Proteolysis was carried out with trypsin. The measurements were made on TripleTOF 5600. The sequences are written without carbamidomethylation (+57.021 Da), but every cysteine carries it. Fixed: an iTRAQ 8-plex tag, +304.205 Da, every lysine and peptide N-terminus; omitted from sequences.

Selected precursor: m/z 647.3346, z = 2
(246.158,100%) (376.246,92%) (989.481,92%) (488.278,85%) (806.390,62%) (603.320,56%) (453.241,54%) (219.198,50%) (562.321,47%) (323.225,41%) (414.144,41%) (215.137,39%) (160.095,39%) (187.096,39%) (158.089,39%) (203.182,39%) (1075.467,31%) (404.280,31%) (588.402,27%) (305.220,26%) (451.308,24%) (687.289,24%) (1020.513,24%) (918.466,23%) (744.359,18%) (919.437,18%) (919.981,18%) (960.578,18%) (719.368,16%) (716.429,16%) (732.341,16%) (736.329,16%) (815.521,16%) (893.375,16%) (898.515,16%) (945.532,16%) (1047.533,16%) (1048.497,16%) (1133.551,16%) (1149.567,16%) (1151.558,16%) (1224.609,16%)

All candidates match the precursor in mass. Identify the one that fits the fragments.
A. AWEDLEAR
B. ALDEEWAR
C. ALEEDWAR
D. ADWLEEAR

(A)
The counts of b and y ions that match are 7 for A, 2 for B, 2 for C and 2 for D.

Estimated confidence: 98%
Interpreted peaks:
mz,ion
158.09,y1-NH3
246.16,y2
376.25,b1
488.28,y4
562.32,b2
603.32,y5
732.34,y6
806.39,b4
1048.50,b6